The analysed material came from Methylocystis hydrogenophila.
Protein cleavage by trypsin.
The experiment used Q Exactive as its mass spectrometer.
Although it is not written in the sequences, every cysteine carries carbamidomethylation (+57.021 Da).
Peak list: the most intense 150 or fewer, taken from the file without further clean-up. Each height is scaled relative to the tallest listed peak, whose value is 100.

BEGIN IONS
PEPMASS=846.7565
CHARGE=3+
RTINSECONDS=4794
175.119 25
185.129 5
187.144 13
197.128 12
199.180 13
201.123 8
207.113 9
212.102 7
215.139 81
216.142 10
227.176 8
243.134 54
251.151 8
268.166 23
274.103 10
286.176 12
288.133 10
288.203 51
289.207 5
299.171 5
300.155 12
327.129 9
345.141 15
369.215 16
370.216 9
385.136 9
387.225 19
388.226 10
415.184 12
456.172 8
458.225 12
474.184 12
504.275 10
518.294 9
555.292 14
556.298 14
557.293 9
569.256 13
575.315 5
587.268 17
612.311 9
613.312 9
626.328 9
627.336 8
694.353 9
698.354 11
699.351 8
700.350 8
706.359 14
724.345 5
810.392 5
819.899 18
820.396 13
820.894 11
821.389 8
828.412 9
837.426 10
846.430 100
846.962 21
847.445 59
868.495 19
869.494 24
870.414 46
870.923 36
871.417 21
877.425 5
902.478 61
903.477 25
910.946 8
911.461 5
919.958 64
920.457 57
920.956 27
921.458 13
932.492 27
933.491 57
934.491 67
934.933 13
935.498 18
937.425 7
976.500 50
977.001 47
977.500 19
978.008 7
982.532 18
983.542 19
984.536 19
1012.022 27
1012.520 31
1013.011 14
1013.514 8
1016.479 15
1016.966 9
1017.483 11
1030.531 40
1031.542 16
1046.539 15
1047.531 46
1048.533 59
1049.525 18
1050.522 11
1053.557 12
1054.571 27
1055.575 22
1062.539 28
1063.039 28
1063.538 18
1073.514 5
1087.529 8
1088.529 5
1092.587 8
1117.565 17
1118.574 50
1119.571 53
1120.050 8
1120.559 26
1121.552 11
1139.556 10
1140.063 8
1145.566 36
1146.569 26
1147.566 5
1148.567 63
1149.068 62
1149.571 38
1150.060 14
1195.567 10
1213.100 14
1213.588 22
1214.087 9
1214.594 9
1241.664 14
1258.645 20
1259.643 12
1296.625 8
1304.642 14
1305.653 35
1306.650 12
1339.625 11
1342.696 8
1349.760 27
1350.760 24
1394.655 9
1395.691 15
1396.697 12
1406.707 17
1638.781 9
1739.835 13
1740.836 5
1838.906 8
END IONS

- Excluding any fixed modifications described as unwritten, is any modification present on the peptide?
  No, none to report.

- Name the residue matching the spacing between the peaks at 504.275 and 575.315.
  gap=71.040; residue=alanine (A); residue mass=71.037

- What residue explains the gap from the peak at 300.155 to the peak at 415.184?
  The observed gap, 115.029, agrees with the residue mass of aspartate (D), 115.027.

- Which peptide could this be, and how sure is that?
  1. LEGDTAIVTGADHLDGAPVMATDLR	99%

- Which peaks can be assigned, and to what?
  175.119 y1; 185.129 AI internal; 197.128 PV internal; 201.123 VT internal; 215.139 a2; 216.142 a2+i; 243.134 b2; 251.151 HL internal; 268.166 APV internal; 274.103 GDT internal; 288.203 y2; 289.207 y2+i; 300.155 b3; 345.141 GDTA internal; 415.184 b4; 504.275 y4; 569.256 b6-18; 575.315 y5; 587.268 b6; 698.354 y13(2+); 706.359 y6; 819.899 y16(2+); 820.396 y16(2+)+i; 820.894 y16(2+)+2i; 821.389 y16(2+)+3i; 870.414 y17(2+); 870.923 y17(2+)+i; 902.478 y8; 903.477 y8+i; 910.946 y18-18(2+); 919.958 y18(2+); 920.457 y18(2+)+i; 920.956 y18(2+)+2i; 921.458 y18(2+)+3i; 976.500 y19(2+); 977.001 y19(2+)+i; 977.500 y19(2+)+2i; 978.008 y19(2+)+3i; 1012.022 y20(2+); 1012.520 y20(2+)+i; 1030.531 y10; 1031.542 y10+i; 1062.539 y21(2+); 1063.039 y21(2+)+i; 1063.538 y21(2+)+2i; 1120.050 y22(2+); 1139.556 y23-18(2+); 1140.063 y23-18(2+)+i; 1145.566 y11; 1146.569 y11+i; 1147.566 y11+2i; 1148.567 y23(2+); 1149.068 y23(2+)+i; 1149.571 y23(2+)+2i; 1213.100 y24(2+); 1258.645 y12; 1259.643 y12+i; 1395.691 y13; 1396.697 y13+i; 1638.781 y16; 1739.835 y17; 1740.836 y17+i; 1838.906 y18
Probably co-isolated: ATLTWANPAM(ox)VTLER, charge 2, m/z 845.43; its peaks: 286.176 b3; 387.225 b4; 518.294 y4; 932.492 y8; 1073.514 b10; 1117.565 y10